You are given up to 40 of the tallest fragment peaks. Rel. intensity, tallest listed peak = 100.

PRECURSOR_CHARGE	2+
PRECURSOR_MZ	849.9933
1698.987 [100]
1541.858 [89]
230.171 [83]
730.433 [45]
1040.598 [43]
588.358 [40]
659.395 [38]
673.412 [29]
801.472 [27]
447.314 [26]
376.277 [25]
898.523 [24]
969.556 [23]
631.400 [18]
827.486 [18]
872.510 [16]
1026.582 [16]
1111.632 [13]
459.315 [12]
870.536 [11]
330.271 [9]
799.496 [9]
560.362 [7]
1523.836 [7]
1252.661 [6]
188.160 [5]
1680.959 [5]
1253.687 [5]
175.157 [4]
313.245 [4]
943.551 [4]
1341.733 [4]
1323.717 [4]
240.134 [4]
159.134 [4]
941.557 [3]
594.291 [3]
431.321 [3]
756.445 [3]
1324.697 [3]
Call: K(tmt)TEAPAAAGPEAK(tmt)
Match probability: 98%
Next best: nothing close
Modifications: a TMT 6/10/11-plex tag on K1 and a TMT 6/10/11-plex tag on K13; Formula: C69[13C]8H129N17[15N]2O23; Monoisotopic mass: 1697.9718 Da; Cleavages seen: 11 of 12; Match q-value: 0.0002; Protein match: Brain acid soluble protein 1 (Basp1, Q91XV3); Protein's organism: Mus musculus; Observed mass: 1697.972 Da; Stretches of unproven order: P10-E11
What each peak is: intact tag at 230.171, int. APA at 240.134, a1 at 330.271, y1 at 376.277, a2 at 431.321, y2 at 447.314, b2 at 459.315, a3 at 560.362, b3 at 588.358, a4 at 631.400, b4 at 659.395, y4 at 673.412, y5 at 730.433, b5 at 756.445, a6 at 799.496, y6 at 801.472, b6 at 827.486, y7 at 872.510, b7 at 898.523, y8 at 943.551, b8 at 969.556, b9 at 1026.582, y9 at 1040.598, y10 at 1111.632, b12 at 1323.717, y12-NH3 at 1324.697, y12 at 1341.733, prec at 1698.987

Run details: Derived from Mus musculus. Recorded for this sample: material: brain myelin; mixed conditions: wild type and FA2H knockout at 6, 13 and 17 months. Enzymatic digestion was performed using trypsin. Instrument | LTQ Orbitrap Velos. Processing: isotope clusters collapsed and converted to charge 1; other peaks left as measured.